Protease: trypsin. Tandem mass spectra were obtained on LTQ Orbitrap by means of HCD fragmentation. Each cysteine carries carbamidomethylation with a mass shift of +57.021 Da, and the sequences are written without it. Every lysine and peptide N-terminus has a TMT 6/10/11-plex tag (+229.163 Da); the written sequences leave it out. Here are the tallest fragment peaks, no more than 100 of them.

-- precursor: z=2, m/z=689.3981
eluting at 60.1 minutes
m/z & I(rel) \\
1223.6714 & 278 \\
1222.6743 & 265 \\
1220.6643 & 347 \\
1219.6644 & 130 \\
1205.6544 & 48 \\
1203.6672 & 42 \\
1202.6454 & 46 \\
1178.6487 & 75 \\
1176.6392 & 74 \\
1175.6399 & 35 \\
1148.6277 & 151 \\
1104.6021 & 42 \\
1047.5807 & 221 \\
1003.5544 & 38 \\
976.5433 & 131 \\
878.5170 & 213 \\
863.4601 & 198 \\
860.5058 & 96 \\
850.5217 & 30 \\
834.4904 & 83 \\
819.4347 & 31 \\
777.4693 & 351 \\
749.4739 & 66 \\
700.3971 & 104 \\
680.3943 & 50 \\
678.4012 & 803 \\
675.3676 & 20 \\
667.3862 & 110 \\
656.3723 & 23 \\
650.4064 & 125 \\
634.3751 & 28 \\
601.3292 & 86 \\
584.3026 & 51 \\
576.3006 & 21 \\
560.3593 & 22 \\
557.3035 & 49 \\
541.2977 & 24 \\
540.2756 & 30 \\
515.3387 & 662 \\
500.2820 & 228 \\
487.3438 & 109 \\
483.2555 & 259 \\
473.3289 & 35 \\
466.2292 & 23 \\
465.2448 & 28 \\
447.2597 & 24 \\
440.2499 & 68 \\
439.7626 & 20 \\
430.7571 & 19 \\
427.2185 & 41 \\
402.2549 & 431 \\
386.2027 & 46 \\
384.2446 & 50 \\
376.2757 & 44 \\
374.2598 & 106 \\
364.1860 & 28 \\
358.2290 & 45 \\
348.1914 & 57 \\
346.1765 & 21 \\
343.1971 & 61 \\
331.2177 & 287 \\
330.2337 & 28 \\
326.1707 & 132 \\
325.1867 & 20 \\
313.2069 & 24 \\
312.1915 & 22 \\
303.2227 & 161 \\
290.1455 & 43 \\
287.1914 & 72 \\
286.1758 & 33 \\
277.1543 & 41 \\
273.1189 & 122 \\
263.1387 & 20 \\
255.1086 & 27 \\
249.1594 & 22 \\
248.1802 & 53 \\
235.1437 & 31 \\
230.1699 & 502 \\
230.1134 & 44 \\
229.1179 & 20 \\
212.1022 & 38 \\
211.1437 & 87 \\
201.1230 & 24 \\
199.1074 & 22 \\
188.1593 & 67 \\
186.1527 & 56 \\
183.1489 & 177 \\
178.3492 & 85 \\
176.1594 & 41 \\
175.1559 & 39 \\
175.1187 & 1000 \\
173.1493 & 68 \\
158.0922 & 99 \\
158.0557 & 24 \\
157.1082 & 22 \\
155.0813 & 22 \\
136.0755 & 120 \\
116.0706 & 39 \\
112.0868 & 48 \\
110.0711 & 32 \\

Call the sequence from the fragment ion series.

The precursor ion (m/z 689.3981, charge 2+) has a neutral mass of 1376.782 Da.

y series, read from the C-terminus, starting from water plus a proton (19.018):
y1 175.1187: +156.1009 = R
y2 290.1455: +115.0268 = D
y4 500.2820: +210.1365 = a gap consistent with L/I + P
y5 601.3292: +101.0472 = T
y6 700.3971: +99.0679 = V
y7 863.4601: +163.0630 = Y
y8 976.5433: +113.0832 = L/I
y9 1047.5807: +71.0374 = A
Subtract the last y ion from the whole peptide (MH+): 330.21 = T with the terminal +229.16

b series (read from the N-terminus; start 1.007, a proton):
b1 331.2177: +330.2104 = T with the terminal +229.16
b2 402.2549: +71.0372 = A
b3 515.3387: +113.0838 = L/I
b4 678.4012: +163.0625 = Y
b5 777.4693: +99.0681 = V
b6 878.5170: +101.0477 = T

Partial sequence: TALYVT[210.1365 Da]DR. Each L may be isoleucine.

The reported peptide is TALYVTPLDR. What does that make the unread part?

210.1365 = PL (calculated 210.137)
Peptide mass: 1376.787 Da (calculated).

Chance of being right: 99%
Assigned peaks: 112.0868 (imm. R-NH3), 136.0755 (imm. Y), 157.1082 (y_1-H2O), 158.0922 (y_1-NH3), 175.1187 (y_1), 183.1489 (int. PL-CO), 199.1074 (int. TP), 201.1230 (int. VT), 211.1437 (int. PL), 229.1179 (int. LD), 230.1699 (tag ion), 235.1437 (int. YV-CO), 249.1594 (int. LY-CO), 263.1387 (int. YV), 273.1189 (y_2-NH3), 277.1543 (int. LY), 290.1455 (y_2), 303.2227 (a_1), 312.1915 (int. TPL), 326.1707 (int. PLD), 331.2177 (b_1), 346.1765 (int. YVT-H2O), 348.1914 (int. ALY), 364.1860 (int. YVT), 374.2598 (a_2), 384.2446 (b_2-H2O), 386.2027 (y_3-NH3), 402.2549 (b_2), 427.2185 (int. TPLD), 447.2597 (int. ALYV), 483.2555 (y_4-NH3), 487.3438 (a_3), 500.2820 (y_4), 515.3387 (b_3), 584.3026 (y_5-NH3), 601.3292 (y_5), 650.4064 (a_4), 678.4012 (b_4), 680.3943 (parent-H2O^2), 700.3971 (y_6), 749.4739 (a_5), 777.4693 (b_5), 850.5217 (a_6), 860.5058 (b_6-H2O), 863.4601 (y_7), 878.5170 (b_6), 976.5433 (y_8), 1047.5807 (y_9)